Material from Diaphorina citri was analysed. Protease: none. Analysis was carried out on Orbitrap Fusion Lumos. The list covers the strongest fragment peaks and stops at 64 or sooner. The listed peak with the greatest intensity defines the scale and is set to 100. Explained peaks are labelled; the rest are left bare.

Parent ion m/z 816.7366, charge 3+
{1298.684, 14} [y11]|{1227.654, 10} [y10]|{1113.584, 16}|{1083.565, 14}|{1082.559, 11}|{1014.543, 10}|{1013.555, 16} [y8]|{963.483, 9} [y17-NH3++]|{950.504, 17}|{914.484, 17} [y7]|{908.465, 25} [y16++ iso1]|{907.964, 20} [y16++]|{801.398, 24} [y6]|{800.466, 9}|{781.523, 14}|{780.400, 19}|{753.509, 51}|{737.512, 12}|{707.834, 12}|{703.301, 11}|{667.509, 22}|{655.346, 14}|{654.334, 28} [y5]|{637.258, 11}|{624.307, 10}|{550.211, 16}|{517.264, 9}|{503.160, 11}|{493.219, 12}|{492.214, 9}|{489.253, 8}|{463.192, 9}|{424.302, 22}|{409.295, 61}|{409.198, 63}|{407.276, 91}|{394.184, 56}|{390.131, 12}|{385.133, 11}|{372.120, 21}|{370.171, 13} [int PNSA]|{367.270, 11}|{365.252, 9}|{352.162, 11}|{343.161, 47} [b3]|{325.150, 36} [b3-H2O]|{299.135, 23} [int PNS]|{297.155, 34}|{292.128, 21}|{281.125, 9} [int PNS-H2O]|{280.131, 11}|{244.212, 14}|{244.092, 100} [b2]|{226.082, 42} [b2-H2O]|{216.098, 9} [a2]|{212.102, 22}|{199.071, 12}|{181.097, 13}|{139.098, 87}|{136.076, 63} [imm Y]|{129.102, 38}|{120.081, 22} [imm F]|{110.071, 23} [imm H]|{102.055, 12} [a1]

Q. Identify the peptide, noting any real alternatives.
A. ENVYQPNSAFADVVIFHQNKQ (very high, 99%)

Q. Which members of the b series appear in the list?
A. b2 and b3.

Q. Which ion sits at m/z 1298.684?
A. That's y11 at m/z 1298.684, in other words the last 11 residues (ADVVIFHQNKQ), charge 1+.

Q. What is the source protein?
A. LOW QUALITY PROTEIN: homeobox protein 2-like (LOC108253070, A0A3Q0J9Q9), residues 135 to 155 (other genes whose proteins hold it: 1).

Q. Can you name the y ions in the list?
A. y5, y6, y7, y8, y10, y11 and y16.